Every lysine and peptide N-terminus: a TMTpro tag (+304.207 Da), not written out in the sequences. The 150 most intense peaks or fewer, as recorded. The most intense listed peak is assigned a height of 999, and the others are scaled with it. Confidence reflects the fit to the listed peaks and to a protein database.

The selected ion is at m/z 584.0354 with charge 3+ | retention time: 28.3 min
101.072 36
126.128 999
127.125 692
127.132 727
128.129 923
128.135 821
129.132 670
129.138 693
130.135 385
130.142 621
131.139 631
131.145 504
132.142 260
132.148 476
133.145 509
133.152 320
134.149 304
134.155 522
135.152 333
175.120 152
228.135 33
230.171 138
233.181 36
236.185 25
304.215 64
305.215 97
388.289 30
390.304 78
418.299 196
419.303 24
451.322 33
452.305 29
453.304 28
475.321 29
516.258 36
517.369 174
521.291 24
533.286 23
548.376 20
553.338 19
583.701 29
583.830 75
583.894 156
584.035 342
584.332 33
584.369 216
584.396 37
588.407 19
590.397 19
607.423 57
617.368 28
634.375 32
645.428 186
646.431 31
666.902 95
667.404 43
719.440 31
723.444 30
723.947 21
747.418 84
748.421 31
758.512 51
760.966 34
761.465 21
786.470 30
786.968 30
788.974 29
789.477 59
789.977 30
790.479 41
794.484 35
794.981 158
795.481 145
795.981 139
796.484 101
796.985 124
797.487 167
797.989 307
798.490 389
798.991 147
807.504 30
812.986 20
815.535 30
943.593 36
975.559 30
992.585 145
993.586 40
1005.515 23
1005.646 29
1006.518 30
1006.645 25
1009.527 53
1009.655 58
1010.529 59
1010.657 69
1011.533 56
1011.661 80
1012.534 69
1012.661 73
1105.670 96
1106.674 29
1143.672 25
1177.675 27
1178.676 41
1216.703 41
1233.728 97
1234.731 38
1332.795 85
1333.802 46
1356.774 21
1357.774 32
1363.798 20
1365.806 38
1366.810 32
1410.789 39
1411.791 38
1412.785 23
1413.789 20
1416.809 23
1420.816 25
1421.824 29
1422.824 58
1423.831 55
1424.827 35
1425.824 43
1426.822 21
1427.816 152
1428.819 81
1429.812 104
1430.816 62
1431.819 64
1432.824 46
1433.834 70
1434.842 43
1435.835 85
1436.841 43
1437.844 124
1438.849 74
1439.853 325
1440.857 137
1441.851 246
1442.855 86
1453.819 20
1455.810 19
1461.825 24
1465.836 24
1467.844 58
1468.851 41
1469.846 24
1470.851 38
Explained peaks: [(175.120, "y1"), (607.423, "y2"), (304.215, "y2²⁺"), (807.504, "y4"), (992.585, "y6"), (1105.670, "y7"), (553.338, "y7²⁺"), (1233.728, "y8"), (617.368, "y8²⁺"), (1332.795, "y9"), (666.902, "y9²⁺"), (418.299, "b1"), (517.369, "b2"), (645.428, "b3"), (758.512, "b4"), (815.535, "b5"), (943.593, "b6"), (1143.672, "b8"), (590.397, "y2-NH3"), (719.440, "y3-NH3"), (975.559, "y6-NH3"), (1216.703, "y8-NH3"), (390.304, "a1"), (584.035, "prec³⁺"), (101.072, "imm(Q)"), (305.215, "cleaved tag"), (126.128, "reporter ion"), (127.125, "reporter ion"), (127.132, "reporter ion"), (128.129, "reporter ion"), (128.135, "reporter ion"), (129.132, "reporter ion"), (129.138, "reporter ion"), (130.135, "reporter ion"), (130.142, "reporter ion"), (131.139, "reporter ion"), (131.145, "reporter ion"), (132.142, "reporter ion"), (132.148, "reporter ion"), (133.145, "reporter ion"), (133.152, "reporter ion"), (134.149, "reporter ion"), (134.155, "reporter ion"), (135.152, "reporter ion"), (419.303, "b1+i"), (584.369, "prec³⁺+i"), (646.431, "b3+i"), (667.404, "y9²⁺+i"), (993.586, "y6+i"), (1106.674, "y7+i"), (1234.731, "y8+i"), (1333.802, "y9+i")]
Peptide candidates:
1) LVQLGQAEKR	very high
Molecular formula: C65[13C]14H138N18[15N]4O21 | Matched intensity: 68% | Bonds covered: 8 of 9 | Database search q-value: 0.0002 | Taxon: Mus musculus

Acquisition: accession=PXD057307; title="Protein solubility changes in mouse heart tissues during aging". organism=Mus musculus. Tissue fractions run on short SDS gels, in-gel trypsin digestion, 18-plex TMT labeling, pooled, basic pH reverse phase fractionation, nano C18 90 min gradient, Q Exactive HF data-dependent acquisition with HCD. Sample details: material: heart tissue; fraction: 31. Protein digestion was performed with trypsin. Acquisition details: instrument Q Exactive HF, fragmentation HCD.